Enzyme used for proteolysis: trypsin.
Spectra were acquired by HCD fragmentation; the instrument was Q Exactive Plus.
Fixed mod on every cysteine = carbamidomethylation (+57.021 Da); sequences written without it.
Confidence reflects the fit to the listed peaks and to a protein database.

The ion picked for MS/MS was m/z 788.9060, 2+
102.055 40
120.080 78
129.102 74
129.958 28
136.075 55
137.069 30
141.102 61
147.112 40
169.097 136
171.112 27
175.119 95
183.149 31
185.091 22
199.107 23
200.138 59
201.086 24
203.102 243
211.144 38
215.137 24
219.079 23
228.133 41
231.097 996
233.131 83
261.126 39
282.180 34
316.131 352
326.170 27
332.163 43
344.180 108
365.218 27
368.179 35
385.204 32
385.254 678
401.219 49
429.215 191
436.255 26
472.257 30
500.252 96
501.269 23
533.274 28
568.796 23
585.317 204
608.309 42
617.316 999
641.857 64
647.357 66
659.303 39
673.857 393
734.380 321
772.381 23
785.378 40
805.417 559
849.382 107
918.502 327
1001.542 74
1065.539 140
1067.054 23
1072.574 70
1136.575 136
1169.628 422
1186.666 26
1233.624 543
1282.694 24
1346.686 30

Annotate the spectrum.
immonium E 102.06, immonium F 120.08, int. PA-CO 141.10, int. PA 169.10, y(1) 175.12, int. LP-CO 183.15, a(2) 203.10, int. LP 211.14, int. AM[Oxidation] 219.08, b(2) 231.10, int. M[Oxidation]I-CO 233.13, int. M[Oxidation]I 261.13, int. LPA 282.18, int. PAM[Oxidation] 316.13, b(3)-H2O 326.17, int. AM[Oxidation]I 332.16, b(3) 344.18, y(3) 385.25, int. LPAM[Oxidation] 429.22, int. PAM[Oxidation]IA 500.25, y(9)-CH4SO++ 501.27, y(9)++ 533.27, y(10)++ 568.80, y(11)-CH4SO++ 585.32, y(11)-H2O++ 608.31, y(11)++ 617.32, y(12)-CH4SO++ 641.86, b(6) 659.30, y(12)++ 673.86, y(6) 734.38, b(7) 772.38, y(7) 805.42, y(8) 918.50, y(9)-CH4SO 1001.54, y(9) 1065.54, y(10)-CH4SO 1072.57, y(10) 1136.58, y(11)-CH4SO 1169.63, y(11) 1233.62

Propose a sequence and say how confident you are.
TELPAM[Oxidation]IASFDPIR
ID confidence: confident
Alternatives: -

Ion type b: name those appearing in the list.
b2, b3, b6 and b7.

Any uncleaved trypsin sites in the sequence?
No site was missed.

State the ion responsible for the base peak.
mz=617.316; ion=y(11)++; description=the last 11 residues (PAMIASFDPIR), charge 2+